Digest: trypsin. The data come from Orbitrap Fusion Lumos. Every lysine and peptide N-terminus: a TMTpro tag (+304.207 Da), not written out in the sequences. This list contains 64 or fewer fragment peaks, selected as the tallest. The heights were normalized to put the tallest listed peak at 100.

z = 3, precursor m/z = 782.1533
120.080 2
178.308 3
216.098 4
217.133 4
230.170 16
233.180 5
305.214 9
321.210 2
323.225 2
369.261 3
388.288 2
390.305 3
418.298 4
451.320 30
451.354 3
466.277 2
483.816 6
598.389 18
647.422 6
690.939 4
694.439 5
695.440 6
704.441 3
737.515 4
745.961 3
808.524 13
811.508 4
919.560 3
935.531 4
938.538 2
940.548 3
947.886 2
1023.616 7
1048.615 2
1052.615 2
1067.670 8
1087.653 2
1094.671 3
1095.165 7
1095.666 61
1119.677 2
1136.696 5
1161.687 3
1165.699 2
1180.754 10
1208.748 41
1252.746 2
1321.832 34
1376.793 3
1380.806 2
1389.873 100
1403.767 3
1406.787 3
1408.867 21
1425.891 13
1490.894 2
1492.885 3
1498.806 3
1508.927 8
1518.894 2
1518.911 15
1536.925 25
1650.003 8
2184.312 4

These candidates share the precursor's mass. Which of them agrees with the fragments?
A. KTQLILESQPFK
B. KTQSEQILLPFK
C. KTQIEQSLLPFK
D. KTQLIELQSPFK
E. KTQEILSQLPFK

Selected: E, KTQEILSQLPFK.

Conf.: 99%
Labelled peaks:
1095.666	b4
1208.748	b5
1321.832	b6
451.320	y1
1536.925	b8
1408.867	b7
598.389	y2
1518.911	b8-H2O
808.524	y4
1180.754	a5
305.214	tag ion
1067.670	a4
1508.927	a8
1650.003	b9
1023.616	y6
695.440	y3
483.816	b3++
1136.696	y7
216.098	internal SQ
737.515	b1
369.261	b1++
919.560	y5-NH3
120.080	imm. F
1119.677	y7-NH3